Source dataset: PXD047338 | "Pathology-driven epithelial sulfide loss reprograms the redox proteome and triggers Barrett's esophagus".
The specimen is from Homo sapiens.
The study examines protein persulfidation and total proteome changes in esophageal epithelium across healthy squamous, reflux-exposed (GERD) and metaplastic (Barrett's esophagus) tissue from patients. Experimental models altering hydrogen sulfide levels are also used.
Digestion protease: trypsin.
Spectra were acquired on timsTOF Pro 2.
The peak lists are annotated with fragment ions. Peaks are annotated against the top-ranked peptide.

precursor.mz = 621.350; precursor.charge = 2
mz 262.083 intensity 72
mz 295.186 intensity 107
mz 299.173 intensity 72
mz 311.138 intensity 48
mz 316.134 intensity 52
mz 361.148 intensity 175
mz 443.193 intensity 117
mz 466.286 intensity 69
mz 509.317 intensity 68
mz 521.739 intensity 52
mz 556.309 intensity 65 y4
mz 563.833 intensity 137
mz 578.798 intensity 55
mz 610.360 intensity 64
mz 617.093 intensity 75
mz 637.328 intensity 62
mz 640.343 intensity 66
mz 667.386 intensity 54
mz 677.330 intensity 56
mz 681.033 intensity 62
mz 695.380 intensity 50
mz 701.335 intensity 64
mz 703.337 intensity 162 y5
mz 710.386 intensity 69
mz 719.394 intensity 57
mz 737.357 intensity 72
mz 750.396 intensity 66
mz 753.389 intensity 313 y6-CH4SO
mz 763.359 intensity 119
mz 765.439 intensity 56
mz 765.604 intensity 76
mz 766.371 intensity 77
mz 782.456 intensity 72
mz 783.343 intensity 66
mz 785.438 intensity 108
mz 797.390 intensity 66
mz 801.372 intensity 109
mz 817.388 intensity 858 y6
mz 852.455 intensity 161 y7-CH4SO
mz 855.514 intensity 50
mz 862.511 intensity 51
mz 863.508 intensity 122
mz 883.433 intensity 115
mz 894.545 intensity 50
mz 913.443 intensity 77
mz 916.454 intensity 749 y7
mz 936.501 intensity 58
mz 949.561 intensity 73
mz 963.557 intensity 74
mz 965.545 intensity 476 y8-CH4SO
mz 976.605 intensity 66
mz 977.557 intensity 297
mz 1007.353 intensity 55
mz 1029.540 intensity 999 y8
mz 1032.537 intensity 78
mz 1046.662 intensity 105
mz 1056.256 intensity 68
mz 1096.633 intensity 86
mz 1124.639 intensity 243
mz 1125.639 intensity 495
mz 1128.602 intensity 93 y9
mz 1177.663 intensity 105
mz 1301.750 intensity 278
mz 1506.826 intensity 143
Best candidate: LVLVNM(ox)VYFK
Match confidence: firm, 99%
Mods: oxidation on M6
Calculated monoisotopic mass: 1240.6890 Da
Protein match: Serpin B13 (SERPINB13, Q9UIV8)
Protein positions: 175-184
Precursor neutral mass: 1240.685 Da